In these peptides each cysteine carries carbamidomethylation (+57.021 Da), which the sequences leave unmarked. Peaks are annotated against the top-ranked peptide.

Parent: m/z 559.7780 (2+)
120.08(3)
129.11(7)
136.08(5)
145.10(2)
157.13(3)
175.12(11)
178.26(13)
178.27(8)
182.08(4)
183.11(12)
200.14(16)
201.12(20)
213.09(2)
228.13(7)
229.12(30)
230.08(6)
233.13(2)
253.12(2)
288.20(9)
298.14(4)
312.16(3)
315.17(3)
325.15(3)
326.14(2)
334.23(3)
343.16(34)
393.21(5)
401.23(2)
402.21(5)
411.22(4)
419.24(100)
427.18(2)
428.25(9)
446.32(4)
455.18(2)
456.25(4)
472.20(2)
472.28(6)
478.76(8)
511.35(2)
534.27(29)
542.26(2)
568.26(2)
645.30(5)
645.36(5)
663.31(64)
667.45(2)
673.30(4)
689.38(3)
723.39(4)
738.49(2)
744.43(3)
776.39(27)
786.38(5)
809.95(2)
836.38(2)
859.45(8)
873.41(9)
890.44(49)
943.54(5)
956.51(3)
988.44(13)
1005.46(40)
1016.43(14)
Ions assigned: 175.12 [y1]; 419.24 [y3]; 534.27 [y4]; 663.31 [y5]; 776.39 [y6]; 890.44 [y7]; 1005.46 [y8]; 229.12 [b2]; 343.16 [b3]; 456.25 [b4]; 401.23 [y3-H2O]; 402.21 [y3-NH3]; 645.30 [y5-H2O]; 873.41 [y7-NH3]; 988.44 [y8-NH3]; 325.15 [b3-H2O]; 326.14 [b3-NH3]; 568.26 [b5-NH3]; 201.12 [a2]; 315.17 [a3]; 428.25 [a4]; 200.14 [internal NL-CO]; 213.09 [internal DP]; 228.13 [internal NL]; 230.08 [internal DN]; 472.20 [internal DNLE]; 120.08 [F immonium]
What it could be: {"LDNLEDPFR": "99%"}
Molecular formula: C49H75N13O17 | Calculated mass: 1117.5404 Da | Precursor error: +0.9 ppm | Explained intensity: 74% | Cleavages seen: 7 of 8 | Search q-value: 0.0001 | Taxon: Rhizobium etli | Precursor neutral mass: 1117.541 Da | Stretches of unproven order: P7-F8

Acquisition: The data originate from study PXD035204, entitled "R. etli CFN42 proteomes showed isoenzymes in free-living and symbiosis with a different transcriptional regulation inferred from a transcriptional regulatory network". Sample: Rhizobium etli CFN 42. The sample: strain: CFN42; material: free-living cells; setting: free-living culture; time: 6 h growth; medium: minimal medium with ammonium chloride and succinate. Protein digestion was performed with trypsin. Measured on LTQ (HCD).